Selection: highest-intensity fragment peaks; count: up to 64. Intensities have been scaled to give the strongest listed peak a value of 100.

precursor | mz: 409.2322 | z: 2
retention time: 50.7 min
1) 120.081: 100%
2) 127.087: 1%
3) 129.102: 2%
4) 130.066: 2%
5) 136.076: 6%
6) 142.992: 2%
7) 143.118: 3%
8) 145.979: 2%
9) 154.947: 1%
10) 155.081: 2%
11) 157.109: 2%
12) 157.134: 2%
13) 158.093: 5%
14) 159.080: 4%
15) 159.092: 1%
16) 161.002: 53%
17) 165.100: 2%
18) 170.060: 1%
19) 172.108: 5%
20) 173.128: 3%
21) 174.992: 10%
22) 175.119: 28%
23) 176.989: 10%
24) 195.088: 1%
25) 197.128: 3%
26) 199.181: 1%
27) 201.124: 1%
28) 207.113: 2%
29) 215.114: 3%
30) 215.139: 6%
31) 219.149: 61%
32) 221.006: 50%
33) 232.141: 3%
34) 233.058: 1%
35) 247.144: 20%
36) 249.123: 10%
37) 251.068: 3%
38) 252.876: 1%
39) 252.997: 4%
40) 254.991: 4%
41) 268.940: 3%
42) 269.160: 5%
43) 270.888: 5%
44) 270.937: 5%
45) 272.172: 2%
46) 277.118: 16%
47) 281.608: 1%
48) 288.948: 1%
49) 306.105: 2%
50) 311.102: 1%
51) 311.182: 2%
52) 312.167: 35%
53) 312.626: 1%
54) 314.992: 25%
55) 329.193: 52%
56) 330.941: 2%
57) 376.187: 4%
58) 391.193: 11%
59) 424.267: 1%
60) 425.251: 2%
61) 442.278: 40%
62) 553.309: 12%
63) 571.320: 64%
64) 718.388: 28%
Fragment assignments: 175.12 y1, 232.14 y2, 329.19 y3, 442.28 y4, 571.32 y5, 718.39 y6, 247.14 b2, 376.19 b3, 157.11 y1-H2O, 158.09 y1-NH3, 215.11 y2-NH3, 311.18 y3-H2O, 312.17 y3-NH3, 424.27 y4-H2O, 425.25 y4-NH3, 553.31 y5-H2O, 219.15 a2, 127.09 internal PG-CO, 155.08 internal PG, 249.12 internal FE-CO, 277.12 internal FE, 120.08 imm F
Match: VFEIPGR
Match probability: 0.99
Modified residues: none
Elemental formula: C38H60N10O10
Precursor error: +0.6 ppm
Share of listed intensity explained: 66%
Bond coverage: 6 of 6
Protein: WD repeat-containing protein 19 (PTSG_12128, F2U6M0)
Protein's organism: Salpingoeca rosetta

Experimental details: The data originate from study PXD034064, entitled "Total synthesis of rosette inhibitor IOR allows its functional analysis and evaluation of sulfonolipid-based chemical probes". Enzyme used for proteolysis: trypsin.